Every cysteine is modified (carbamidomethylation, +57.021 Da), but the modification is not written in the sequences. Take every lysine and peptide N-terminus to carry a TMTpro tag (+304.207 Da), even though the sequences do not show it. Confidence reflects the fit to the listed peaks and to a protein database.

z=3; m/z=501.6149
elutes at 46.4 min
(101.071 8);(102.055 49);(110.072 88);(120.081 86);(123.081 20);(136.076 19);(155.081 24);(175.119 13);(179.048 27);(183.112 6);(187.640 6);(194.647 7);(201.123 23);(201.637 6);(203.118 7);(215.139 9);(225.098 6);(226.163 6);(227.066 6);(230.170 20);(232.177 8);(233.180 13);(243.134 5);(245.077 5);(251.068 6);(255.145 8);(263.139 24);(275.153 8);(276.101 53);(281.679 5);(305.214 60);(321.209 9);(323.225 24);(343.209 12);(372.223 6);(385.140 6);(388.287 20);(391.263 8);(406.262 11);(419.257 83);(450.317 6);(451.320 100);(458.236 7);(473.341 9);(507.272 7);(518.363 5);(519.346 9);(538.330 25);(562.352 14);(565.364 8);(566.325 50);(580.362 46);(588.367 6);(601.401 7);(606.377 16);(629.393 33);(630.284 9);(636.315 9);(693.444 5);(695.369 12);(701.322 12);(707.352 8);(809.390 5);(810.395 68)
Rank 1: NFEDLEK
Confidence in the match: confident, 98%
Could also be: none
Modifications: only the fixed ones | Elemental formula: C55[13C]14H109N11[15N]4O21 | Share of listed intensity explained: 48% | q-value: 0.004 | Source protein: Nexilin (NEXN, Q0ZGT2) | Location: 188-194 | Taxon: Homo sapiens
Interpreted peaks:
- 451.320: y1
- 226.163: y1++
- 580.362: y2
- 693.444: y3
- 419.257: b1
- 566.325: b2
- 695.369: b3
- 810.395: b4
- 562.352: y2-H2O
- 281.679: y2-H2O++
- 391.263: a1
- 538.330: a2
- 102.055: Imm-E
- 120.081: Imm-F
- 305.214: whole tag

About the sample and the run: The sample was taken from Homo sapiens. Sample conditions: strain: HEK293; material: cells; fraction: 8. enzyme=trypsin. Which instrument and fragmentation? Q Exactive and HCD.